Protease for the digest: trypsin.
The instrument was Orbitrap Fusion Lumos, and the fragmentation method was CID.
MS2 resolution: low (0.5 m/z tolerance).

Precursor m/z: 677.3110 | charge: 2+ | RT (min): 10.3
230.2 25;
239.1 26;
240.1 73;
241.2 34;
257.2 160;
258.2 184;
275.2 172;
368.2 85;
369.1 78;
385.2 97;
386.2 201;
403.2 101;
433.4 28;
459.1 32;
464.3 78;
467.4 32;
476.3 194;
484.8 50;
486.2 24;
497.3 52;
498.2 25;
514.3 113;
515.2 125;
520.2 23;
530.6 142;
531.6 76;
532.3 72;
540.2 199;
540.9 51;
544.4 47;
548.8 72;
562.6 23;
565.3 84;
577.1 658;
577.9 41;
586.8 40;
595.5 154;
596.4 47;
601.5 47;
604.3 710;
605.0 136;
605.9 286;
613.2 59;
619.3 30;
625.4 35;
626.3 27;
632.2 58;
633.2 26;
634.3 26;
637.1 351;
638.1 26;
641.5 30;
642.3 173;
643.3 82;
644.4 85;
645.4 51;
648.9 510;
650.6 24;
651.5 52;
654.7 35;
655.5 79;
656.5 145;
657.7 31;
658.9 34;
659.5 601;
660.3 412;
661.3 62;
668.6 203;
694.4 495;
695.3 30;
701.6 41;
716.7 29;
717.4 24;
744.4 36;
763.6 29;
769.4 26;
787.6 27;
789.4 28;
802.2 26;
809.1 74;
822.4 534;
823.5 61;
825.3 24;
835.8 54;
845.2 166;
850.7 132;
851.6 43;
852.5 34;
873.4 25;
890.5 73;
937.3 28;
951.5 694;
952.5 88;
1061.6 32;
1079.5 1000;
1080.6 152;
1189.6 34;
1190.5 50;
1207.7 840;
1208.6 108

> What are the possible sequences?
1) [TMT6plex]-SM[Oxidation]TEQEQQQ (99%)

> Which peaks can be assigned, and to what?
275.2: y(2) | 403.2: y(3) | 532.3: y(4) | 660.3: y(5) | 789.4: y(6) | 890.5: y(7) | 464.3: b(2) | 565.3: b(3) | 694.4: b(4) | 822.4: b(5) | 951.5: b(6) | 1079.5: b(7) | 1207.7: b(8) | 257.2: y(2)-H2O | 258.2: y(2)-NH3 | 385.2: y(3)-H2O | 386.2: y(3)-NH3 | 514.3: y(4)-H2O | 515.2: y(4)-NH3 | 642.3: y(5)-H2O | 873.4: y(7)-NH3 | 1061.6: b(7)-H2O | 1189.6: b(8)-H2O | 1190.5: b(8)-NH3 | 668.6: precursor-H2O(2+) | 661.3: y(5) 13C | 695.3: b(4) 13C | 823.5: b(5) 13C | 952.5: b(6) 13C | 1080.6: b(7) 13C | 1208.6: b(8) 13C

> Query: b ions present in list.
b2, b3, b4, b5, b6, b7 and b8.